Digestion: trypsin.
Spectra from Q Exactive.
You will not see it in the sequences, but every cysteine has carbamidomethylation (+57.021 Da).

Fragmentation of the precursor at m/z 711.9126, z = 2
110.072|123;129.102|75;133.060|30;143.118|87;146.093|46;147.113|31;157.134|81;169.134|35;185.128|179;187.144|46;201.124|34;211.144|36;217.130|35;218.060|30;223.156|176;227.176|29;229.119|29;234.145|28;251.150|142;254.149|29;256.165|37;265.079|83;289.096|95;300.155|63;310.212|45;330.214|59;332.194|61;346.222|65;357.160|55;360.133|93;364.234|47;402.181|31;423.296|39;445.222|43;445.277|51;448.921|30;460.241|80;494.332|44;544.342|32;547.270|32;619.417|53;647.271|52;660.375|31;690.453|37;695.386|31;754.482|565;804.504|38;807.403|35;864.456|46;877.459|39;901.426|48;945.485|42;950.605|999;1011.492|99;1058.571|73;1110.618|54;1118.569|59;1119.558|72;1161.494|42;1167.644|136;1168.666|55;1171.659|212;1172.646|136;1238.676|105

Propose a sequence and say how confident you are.
* IAAGCPVPIVIAGGK, 99%

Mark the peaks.
* 950.605 = y(10)
* 754.482 = y(8)
* 185.128 = b(2)
* 1167.644 = y(12)
* 289.096 = internal-AGC
* 360.133 = internal-AAGC
* 157.134 = a(2)
* 129.102 = y(1)-18
* 332.194 = y(4)
* 357.160 = internal-CPV
* 619.417 = internal-PVPIVI
* 445.277 = y(5)
* 310.212 = internal-VPI
* 494.332 = internal-PIVIA
* 423.296 = internal-PIVI
* 256.165 = b(3)
* 211.144 = internal-PI
* 544.342 = y(6)
* 147.113 = y(1)
* 218.060 = internal-GC

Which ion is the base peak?
m/z 950.605 corresponds to y(10), i.e. the last 10 residues (PVPIVIAGGK), charge 1+.